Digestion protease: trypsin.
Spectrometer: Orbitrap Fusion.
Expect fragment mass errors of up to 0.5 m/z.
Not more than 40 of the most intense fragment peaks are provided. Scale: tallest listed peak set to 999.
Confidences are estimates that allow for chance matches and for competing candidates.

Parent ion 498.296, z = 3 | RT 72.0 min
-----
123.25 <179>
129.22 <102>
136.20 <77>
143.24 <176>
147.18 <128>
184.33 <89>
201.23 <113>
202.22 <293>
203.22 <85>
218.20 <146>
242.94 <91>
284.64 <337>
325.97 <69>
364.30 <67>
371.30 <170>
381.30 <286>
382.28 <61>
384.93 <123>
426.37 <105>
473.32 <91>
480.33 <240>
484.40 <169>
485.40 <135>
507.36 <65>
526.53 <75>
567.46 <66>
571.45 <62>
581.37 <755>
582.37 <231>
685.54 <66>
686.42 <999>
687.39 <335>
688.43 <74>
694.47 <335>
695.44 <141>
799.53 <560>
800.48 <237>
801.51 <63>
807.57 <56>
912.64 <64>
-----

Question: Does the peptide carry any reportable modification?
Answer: No, none to report.

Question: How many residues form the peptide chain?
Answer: It has 13 residues.

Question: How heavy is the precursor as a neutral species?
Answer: The neutral mass is 1491.866 Da, from (m/z − 1.00728) × 3.

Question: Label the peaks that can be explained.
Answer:
y1 +K: 147.18
y2 +A: 218.20
y3 +Y: 381.30
y4 +V: 480.33
y5 +T: 581.37
y6 +I: 694.47
y7 +L: 807.57
b3 +RTI: 371.30
b4 +L: 484.40
b4^2+: 242.94
b5 +S: 571.45
b6 +D: 686.42
b7 +L: 799.53
b8 +I: 912.64
b9^2+ +T: 507.36
y2-NH3: 201.23
y3-NH3: 364.30
a1 or y1-H2O: 129.22
immonium Y: 136.20
y3 M+1: 382.28
y5 M+1: 582.37
b6 M+1: 687.39
y6 M+1: 695.44
b7 M+1: 800.48

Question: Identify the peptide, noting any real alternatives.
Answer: RTILSDLITVYAK
Confidence: near certain

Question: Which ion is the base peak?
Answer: The peak at m/z 686.42 is b6: the first 6 residues (RTILSD), charge 1+.